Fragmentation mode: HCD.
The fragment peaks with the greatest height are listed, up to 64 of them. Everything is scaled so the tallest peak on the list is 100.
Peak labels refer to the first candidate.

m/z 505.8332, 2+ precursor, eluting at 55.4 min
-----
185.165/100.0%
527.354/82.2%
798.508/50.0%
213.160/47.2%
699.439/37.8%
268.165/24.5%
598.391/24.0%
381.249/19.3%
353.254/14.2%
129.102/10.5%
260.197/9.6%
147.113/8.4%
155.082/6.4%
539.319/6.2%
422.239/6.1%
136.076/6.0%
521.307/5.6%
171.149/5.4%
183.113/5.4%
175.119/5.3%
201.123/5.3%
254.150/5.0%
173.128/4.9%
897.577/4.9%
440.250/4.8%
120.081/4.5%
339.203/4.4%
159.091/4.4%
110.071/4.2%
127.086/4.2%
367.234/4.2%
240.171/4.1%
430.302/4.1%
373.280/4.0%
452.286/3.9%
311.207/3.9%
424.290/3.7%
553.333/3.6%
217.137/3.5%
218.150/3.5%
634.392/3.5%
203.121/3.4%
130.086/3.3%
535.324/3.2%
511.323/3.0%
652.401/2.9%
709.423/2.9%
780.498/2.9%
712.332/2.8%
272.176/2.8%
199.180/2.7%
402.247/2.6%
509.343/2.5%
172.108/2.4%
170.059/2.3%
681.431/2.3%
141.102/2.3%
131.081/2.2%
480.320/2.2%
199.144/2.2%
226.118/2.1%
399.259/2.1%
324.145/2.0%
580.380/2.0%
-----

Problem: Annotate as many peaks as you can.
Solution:
y1: 147.11
y2: 260.20
y3: 373.28
y4: 430.30
y5: 527.35
y6: 598.39
y7: 699.44
y8: 798.51
y9: 897.58
b2: 213.16
y1-18: 129.10
y1-17: 130.09
y7-18: 681.43
y8-18: 780.50
a2: 185.17
int. PG-28: 127.09
int. PG: 155.08
int. VV-28: 171.15
int. VT-28: 173.13
int. VT-18: 183.11
int. VV: 199.14
int. VT: 201.12
int. APG: 226.12
int. PGL: 268.17
int. APGL: 339.20
int. PGLI: 381.25

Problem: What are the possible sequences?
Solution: LVVTAPGLIK (confident, 99%)

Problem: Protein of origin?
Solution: Neurochondrin (NCDN, Q9UBB6), residues 528 to 537.

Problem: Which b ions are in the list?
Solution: b2.

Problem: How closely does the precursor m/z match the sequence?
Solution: The mass error is -1.7 ppm, as the calculated m/z is 505.8341.

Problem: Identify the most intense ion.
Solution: The peak at m/z 185.165 is the ion a2, which here means the first 2 residues (LV), charge 1+, minus CO.